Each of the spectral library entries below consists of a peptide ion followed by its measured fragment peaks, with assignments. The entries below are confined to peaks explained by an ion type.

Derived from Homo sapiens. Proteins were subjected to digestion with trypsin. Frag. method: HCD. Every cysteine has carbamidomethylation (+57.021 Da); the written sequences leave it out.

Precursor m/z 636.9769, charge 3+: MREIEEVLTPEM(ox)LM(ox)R
175.12; 34 y1
374.14; 6 internal PEM(ox)
404.69; 41 y6(2+)
455.22; 6 y7(2+)
518.27; 8 y4-CH4SO
631.31; 14 precursor-NH3(3+)
647.32; 12 y5-CH4SO
659.31; 24 b5
711.32; 12 y5
744.37; 69 y6-CH4SO
760.37; 18 a6
788.36; 100 b6
808.37; 47 y6
845.42; 16 y7-CH4SO
859.44; 25 a7
887.43; 72 b7
909.42; 9 y7
972.51; 22 a8
1000.51; 25 b8
1083.54; 6 b9-H2O
1101.56; 7 b9
Est. probability: 0.98

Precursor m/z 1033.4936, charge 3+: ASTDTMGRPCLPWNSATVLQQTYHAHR
175.12; 21 y1
242.11; 10 b3-H2O
312.18; 24 y2
383.22; 18 y3
398.18; 14 internal PWN
520.28; 25 y4
784.38; 27 y6
820.36; 24 b8
912.44; 43 y7
914.90; 10 b17-H2O(2+)
1022.48; 12 y8-H2O
1023.47; 19 y8-NH3
1040.49; 100 y8
1077.45; 11 b10
1153.59; 56 y9
1162.53; 30 a11
1190.53; 59 b11
1252.65; 25 y10
1353.70; 30 y11
1473.66; 11 b13
Est. probability: 0.99

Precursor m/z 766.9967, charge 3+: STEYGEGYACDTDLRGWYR
136.08; 67 Y immonium
159.09; 27 W immonium
161.09; 24 a2
171.08; 64 b2-H2O
175.12; 27 y1
187.07; 15 internal GE
189.09; 22 b2
221.09; 9 internal YG
244.09; 12 internal GEG
300.12; 65 b3-H2O
318.13; 17 b3
425.74; 42 y6(2+)
533.78; 37 y8(2+)
581.28; 14 y4
591.29; 9 y9(2+)
671.30; 12 y10(2+)
706.82; 38 y11(2+)
720.36; 8 y5-NH3
788.36; 24 y12(2+)
816.86; 72 y13(2+)
850.47; 30 y6
881.39; 20 y14(2+)
901.39; 16 y15-NH3(2+)
909.90; 72 y15(2+)
910.40; 100 y15(2+)+i
991.43; 69 y16(2+)
1049.52; 10 y8-NH3
1055.96; 15 y17(2+)
1056.46; 24 y17(2+)+i
1164.55; 11 y9-NH3
Est. probability: 0.99

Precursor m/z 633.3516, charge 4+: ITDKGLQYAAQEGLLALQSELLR
136.08; 56 Y immonium
175.12; 30 y1
215.14; 13 b2
315.13; 14 internal QEG
364.21; 17 y6-H2O(2+)
495.76; 14 b9(2+)
530.32; 22 y4
595.32; 21 b11(2+)
617.36; 81 y5
628.37; 16 b6
659.83; 19 b12(2+)
688.34; 19 b13(2+)
727.42; 27 y6-H2O
728.40; 23 y6-NH3
745.41; 100 y6
756.43; 36 b7
858.50; 41 y7
919.50; 18 b8
929.54; 60 y8
1061.56; 15 b10
Est. probability: 0.99

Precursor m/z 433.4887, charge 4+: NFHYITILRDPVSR
110.07; 50 H immonium
120.08; 57 F immonium
136.08; 73 Y immonium
175.12; 37 y1
187.14; 25 internal IT-CO
215.14; 8 internal IT
245.13; 8 y2-NH3
249.16; 15 internal YI-CO
257.14; 7 internal FH-CO
262.15; 29 y2
277.16; 9 internal YI
285.14; 14 internal FH
365.21; 10 y6(2+)
381.17; 8 b3-H2O
385.22; 14 internal LRD
399.18; 20 b3
421.75; 92 y7(2+)
458.27; 100 y4
478.29; 78 y8(2+)
490.61; 7 y12(3+)
498.31; 15 internal ILRD
519.81; 8 y9-H2O(2+)
528.81; 69 y9(2+)
562.24; 10 b4
573.30; 11 y5
585.35; 12 y10(2+)
666.88; 27 y11(2+)
825.46; 11 y7-NH3
Est. probability: 0.99